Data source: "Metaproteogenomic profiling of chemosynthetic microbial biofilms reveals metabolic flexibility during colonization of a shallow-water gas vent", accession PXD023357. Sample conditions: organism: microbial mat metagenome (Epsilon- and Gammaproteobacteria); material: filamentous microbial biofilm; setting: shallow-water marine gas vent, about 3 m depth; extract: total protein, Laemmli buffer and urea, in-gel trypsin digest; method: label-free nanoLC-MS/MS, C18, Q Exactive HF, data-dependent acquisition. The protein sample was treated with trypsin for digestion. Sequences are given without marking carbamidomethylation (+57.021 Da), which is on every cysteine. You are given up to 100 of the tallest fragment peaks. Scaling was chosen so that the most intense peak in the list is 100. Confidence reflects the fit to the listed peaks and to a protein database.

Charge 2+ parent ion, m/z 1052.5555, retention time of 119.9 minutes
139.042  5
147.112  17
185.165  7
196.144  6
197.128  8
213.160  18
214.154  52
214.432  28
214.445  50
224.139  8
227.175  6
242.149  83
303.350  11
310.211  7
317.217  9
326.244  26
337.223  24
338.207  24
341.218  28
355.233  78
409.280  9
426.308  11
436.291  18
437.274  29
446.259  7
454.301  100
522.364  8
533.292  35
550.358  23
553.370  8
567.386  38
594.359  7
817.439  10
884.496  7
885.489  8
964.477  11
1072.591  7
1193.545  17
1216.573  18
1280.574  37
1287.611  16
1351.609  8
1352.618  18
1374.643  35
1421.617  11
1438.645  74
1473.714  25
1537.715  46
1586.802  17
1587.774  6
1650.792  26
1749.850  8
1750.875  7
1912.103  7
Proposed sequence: QIIVIVSASNDM(+15.99)GNISEAVK
Conf.: 99%
Modified residues: oxidation on M12; Intensity explained: 80%; Bond coverage: 14 of 19; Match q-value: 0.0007
Fragment assignments: 147.11 y1, 317.22 y3, 446.26 y4, 533.29 y5, 817.44 y8, 964.48 y9, 1193.55 y11, 1280.57 y12, 1351.61 y13, 1438.65 y14, 1537.72 y15, 1650.79 y16, 1749.85 y17, 242.15 b2, 355.23 b3, 454.30 b4, 567.39 b5, 1216.57 y12-CH4SO, 1287.61 y13-CH4SO, 1374.64 y14-CH4SO, 1421.62 y14-NH3, 1473.71 y15-CH4SO, 1586.80 y16-CH4SO, 224.14 b2-H2O, 337.22 b3-H2O, 338.21 b3-NH3, 436.29 b4-H2O, 437.27 b4-NH3, 550.36 b5-NH3, 214.15 a2, 426.31 a4, 185.17 internal-IV-CO, 213.16 internal-IV, 227.18 internal-II, 326.24 internal-IIV